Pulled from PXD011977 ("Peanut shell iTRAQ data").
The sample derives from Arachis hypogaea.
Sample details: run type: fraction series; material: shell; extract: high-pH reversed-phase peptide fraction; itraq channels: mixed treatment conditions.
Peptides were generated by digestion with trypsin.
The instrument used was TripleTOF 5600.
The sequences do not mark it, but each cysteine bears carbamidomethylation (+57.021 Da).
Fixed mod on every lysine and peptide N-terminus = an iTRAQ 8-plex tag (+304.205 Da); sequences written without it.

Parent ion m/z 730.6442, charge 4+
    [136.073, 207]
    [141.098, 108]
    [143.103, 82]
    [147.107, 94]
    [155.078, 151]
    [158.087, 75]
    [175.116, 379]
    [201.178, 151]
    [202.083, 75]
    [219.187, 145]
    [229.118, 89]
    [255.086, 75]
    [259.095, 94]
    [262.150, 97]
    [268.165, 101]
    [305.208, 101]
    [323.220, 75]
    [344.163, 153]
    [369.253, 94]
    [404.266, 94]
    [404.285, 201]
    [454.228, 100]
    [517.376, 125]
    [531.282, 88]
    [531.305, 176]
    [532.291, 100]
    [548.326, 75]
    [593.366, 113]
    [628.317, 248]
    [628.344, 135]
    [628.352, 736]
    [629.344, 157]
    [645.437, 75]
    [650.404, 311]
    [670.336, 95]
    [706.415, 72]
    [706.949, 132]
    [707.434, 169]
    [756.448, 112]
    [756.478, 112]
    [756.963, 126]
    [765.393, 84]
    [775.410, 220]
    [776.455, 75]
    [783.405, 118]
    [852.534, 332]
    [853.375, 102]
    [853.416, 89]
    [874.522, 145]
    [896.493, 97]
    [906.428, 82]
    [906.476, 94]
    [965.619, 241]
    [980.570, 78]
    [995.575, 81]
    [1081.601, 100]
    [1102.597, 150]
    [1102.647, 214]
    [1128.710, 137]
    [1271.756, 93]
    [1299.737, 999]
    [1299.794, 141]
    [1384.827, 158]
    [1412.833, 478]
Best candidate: KDLYGNIVLSGGSTMFPGIADR (0.99)
Modified residues: only the fixed ones
Elemental formula: C116[13C]14H211N33[15N]2O38S
Precursor error: -10.6 ppm
Cleavages seen: 13 of 21
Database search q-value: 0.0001
Order not shown by the fragments: L9-T14, G18-D21
Labelled peaks:
    [136.073, 207] (immonium Y)
    [141.098, 108] (n/a)
    [143.103, 82] (n/a)
    [147.107, 94] (n/a)
    [155.078, 151] (n/a)
    [158.087, 75] (n/a)
    [175.116, 379] (y1)
    [201.178, 151] (n/a)
    [202.083, 75] (n/a)
    [219.187, 145] (n/a)
    [229.118, 89] (n/a)
    [255.086, 75] (n/a)
    [259.095, 94] (n/a)
    [262.150, 97] (n/a)
    [268.165, 101] (internal PGI)
    [305.208, 101] (cleaved tag)
    [323.220, 75] (n/a)
    [344.163, 153] (y3-17)
    [369.253, 94] (b1(2+))
    [404.266, 94] (n/a)
    [404.285, 201] (n/a)
    [454.228, 100] (internal PGIAD)
    [517.376, 125] (n/a)
    [531.282, 88] (y5)
    [531.305, 176] (n/a)
    [532.291, 100] (n/a)
    [548.326, 75] (n/a)
    [593.366, 113] (b5(2+))
    [628.317, 248] (n/a)
    [628.344, 135] (y6)
    [628.352, 736] (n/a)
    [629.344, 157] (n/a)
    [645.437, 75] (n/a)
    [650.404, 311] (n/a)
    [670.336, 95] (n/a)
    [706.415, 72] (n/a)
    [706.949, 132] (n/a)
    [707.434, 169] (n/a)
    [756.448, 112] (b8(2+))
    [756.478, 112] (n/a)
    [756.963, 126] (n/a)
    [765.393, 84] (n/a)
    [775.410, 220] (y7)
    [776.455, 75] (n/a)
    [783.405, 118] (n/a)
    [852.534, 332] (b2)
    [853.375, 102] (n/a)
    [853.416, 89] (n/a)
    [874.522, 145] (n/a)
    [896.493, 97] (n/a)
    [906.428, 82] (y8)
    [906.476, 94] (n/a)
    [965.619, 241] (b3)
    [980.570, 78] (n/a)
    [995.575, 81] (n/a)
    [1081.601, 100] (n/a)
    [1102.597, 150] (n/a)
    [1102.647, 214] (n/a)
    [1128.710, 137] (b4)
    [1271.756, 93] (a6)
    [1299.737, 999] (b6)
    [1299.794, 141] (n/a)
    [1384.827, 158] (a7)
    [1412.833, 478] (b7)